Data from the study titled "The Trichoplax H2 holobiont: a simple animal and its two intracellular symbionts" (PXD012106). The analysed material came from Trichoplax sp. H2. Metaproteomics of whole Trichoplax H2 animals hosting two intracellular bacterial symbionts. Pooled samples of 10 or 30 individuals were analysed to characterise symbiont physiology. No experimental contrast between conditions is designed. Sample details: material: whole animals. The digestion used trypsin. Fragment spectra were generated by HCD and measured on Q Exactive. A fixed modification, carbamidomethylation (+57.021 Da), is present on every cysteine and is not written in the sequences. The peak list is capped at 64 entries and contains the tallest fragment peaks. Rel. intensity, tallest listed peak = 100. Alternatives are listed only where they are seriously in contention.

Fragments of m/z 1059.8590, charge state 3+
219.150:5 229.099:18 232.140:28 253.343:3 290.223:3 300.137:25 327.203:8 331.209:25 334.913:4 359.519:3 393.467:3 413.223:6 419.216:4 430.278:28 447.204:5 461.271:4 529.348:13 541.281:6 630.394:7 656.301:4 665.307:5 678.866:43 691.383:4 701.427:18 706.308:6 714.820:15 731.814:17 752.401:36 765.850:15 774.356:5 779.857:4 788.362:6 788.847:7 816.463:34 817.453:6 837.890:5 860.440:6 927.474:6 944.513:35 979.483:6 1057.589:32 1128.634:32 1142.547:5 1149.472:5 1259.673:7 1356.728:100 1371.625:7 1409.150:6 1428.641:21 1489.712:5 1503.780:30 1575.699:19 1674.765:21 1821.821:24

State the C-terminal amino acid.
R = arginine.

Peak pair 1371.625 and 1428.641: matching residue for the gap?
Gap of 57.016 observed, consistent with residue mass 57.021 for glycine (G).

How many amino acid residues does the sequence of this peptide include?
29 residues long.

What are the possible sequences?
VNLIGEHTDYNDGFVFPMALQDATVVVGR
Confidence: 99%

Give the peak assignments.
229.099 = PM internal | 232.140 = y2 | 300.137 = PMA internal | 327.203 = b3 | 331.209 = y3 | 413.223 = PMAL internal | 430.278 = y4 | 447.204 = FPMA internal | 529.348 = y5 | 541.281 = PMALQ internal | 630.394 = y6 | 678.866 = y13^2 | 701.427 = y7 | 706.308 = b13-NH3^2 | 714.820 = b13^2 | 752.401 = y14^2 | 779.857 = b14-NH3^2 | 788.362 = b14^2 | 816.463 = y8 | 837.890 = b15^2 | 927.474 = y9-NH3 | 944.513 = y9 | 979.483 = b9 | 1057.589 = y10 | 1128.634 = y11 | 1142.547 = b10 | 1259.673 = y12 | 1356.728 = y13 | 1371.625 = b12 | 1428.641 = b13 | 1503.780 = y14 | 1575.699 = b14 | 1674.765 = b15 | 1821.821 = b16

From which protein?
Galactokinase (TRIADDRAFT_53667, B3RPU6, Trichoplax adhaerens), residues 32 to 60.

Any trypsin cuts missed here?
No missed cleavages.